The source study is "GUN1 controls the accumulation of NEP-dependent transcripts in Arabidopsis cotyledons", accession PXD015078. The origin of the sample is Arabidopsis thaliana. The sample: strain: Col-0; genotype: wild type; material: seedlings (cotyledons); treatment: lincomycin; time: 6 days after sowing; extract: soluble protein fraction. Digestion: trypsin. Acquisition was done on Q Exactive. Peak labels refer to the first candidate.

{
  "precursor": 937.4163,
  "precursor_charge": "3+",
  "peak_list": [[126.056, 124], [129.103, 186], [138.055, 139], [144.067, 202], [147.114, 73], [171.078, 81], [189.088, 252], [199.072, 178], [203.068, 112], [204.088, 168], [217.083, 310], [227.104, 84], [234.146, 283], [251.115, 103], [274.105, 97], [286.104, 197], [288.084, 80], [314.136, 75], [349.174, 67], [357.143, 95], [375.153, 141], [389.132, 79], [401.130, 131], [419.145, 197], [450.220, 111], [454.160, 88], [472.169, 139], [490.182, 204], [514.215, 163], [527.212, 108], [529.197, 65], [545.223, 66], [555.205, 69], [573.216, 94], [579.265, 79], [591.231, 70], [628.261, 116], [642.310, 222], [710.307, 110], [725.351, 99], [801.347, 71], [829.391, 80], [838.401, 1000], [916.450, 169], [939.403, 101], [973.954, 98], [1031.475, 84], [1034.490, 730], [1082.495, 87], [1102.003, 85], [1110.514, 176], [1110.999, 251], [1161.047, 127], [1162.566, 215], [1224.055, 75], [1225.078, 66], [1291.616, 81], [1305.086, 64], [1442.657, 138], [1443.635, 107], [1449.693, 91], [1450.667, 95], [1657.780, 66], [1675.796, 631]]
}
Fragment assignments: 147.114 is y_1 | 234.146 is y_2 | 349.174 is y_3 | 450.220 is y_4 | 579.265 is y_5 | 710.307 is y_6 | 1034.490 is y_9 | 1291.616 is y_11 | 1449.693 is y_13 | 725.351 is y_13^2 | 1675.796 is y_15 | 838.401 is y_15^2 | 916.450 is y_17^2 | 973.954 is y_18^2 | 1031.475 is y_19^2 | 1110.514 is y_21^2 | 1161.047 is y_22^2 | 217.083 is b_2 | 419.145 is b_4 | 490.182 is b_5 | 591.231 is b_6 | 129.103 is y_1-18 | 1657.780 is y_15-18 | 829.391 is y_15-18^2 | 1102.003 is y_21-17^2 | 199.072 is b_2-18 | 286.104 is b_3-18 | 401.130 is b_4-18 | 472.169 is b_5-18 | 573.216 is b_6-18 | 189.088 is a_2 | 203.068 is int(SD) | 227.104 is int(PE) | 274.105 is int(SDA) | 288.084 is int(DN(+0.98)G) | 314.136 is int(PES) | 375.153 is int(TSDA) | 389.132 is int(GTDN(+0.98)) | 514.215 is int(PESAE) | 642.310 is int(PESAEK)
Candidate sequences:
1. DTSDATGTDN(+0.98)GVPESAEKPVQMETDSK (prob. 98%)
Modified residues: deamidation on N10 | Chemical formula: C112H180N30O52S | Calculated mass: 2809.2084 Da | Precursor error: +6.7 ppm | Intensity explained: 73% | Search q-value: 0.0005